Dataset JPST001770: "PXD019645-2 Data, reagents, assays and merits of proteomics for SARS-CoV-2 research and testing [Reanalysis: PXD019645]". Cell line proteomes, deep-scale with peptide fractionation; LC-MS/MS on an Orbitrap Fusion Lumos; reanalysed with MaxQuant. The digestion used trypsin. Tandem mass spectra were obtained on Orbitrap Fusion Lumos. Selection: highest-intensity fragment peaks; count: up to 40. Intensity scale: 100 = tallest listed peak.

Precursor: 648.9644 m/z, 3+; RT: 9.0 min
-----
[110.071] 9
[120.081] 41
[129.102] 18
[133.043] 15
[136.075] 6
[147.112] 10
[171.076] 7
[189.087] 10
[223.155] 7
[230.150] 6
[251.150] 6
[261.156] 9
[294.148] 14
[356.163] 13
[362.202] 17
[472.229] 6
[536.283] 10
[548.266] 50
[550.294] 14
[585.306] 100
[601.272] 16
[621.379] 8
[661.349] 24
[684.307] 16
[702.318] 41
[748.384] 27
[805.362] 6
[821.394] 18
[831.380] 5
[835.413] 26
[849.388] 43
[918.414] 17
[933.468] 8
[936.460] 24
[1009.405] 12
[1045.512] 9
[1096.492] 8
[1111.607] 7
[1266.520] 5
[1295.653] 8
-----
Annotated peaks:
| m/z | ion |
|---|---|
| 147.112 | y1 |
| 261.156 | y2 |
| 362.202 | y3 |
| 548.266 | y5 |
| 661.349 | y6 |
| 748.384 | y7 |
| 835.413 | y8 |
| 936.460 | y9 |
| 1096.492 | y10 |
| 472.229 | b3 |
| 601.272 | b4 |
| 702.318 | b5 |
| 849.388 | b6 |
| 129.102 | y1-H2O |
| 684.307 | b5-H2O |
| 831.380 | b6-H2O |
| 1266.520 | b10-H2O |
| 821.394 | a6 |
| 171.076 | int. TS-H2O |
| 189.087 | int. TS |
| 120.081 | imm F |
| 133.043 | imm C(cam) |
Peptide candidates:
1. ERWETFC(cam)TSSLGETNK - 99%
Molecular formula: C82H125N23O30S
Theoretical neutral mass: 1943.8683 Da
Mass error: +1.6 ppm
Backbone bonds with an ion: 12 of 15
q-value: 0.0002